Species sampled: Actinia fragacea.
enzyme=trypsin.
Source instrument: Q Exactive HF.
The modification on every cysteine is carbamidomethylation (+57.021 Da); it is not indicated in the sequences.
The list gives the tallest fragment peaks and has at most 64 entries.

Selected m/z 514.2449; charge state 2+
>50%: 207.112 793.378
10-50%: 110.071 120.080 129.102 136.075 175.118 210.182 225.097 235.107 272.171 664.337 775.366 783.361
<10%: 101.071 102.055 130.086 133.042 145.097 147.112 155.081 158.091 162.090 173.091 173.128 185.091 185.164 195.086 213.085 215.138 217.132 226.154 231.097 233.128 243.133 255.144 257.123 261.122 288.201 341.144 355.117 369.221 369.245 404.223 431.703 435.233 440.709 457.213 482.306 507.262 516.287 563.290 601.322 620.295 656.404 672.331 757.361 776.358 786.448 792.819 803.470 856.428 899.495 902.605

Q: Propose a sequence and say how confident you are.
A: SFETQYPR
Confidence: high, 99%

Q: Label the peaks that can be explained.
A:
  175.118 y1
  272.171 y2
  435.233 y3
  563.290 y4
  664.337 y5
  793.378 y6
  235.107 b2
  158.091 y1-NH3
  255.144 y2-NH3
  775.366 y6-H2O
  776.358 y6-NH3
  207.112 a2
  213.085 int(ET-H2O)
  231.097 int(ET)
  233.128 int(YP-CO)
  261.122 int(YP)
  101.071 imm. Q
  102.055 imm. E
  120.080 imm. F
  136.075 imm. Y

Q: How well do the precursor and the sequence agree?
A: The error is -1.8 ppm, given a calculated m/z of 514.2458.

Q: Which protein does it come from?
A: Tropomodulin-1-like (LOC116299878, A0A6P8IEN3, Actinia tenebrosa), residues 325 to 332.

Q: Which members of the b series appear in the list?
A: b2.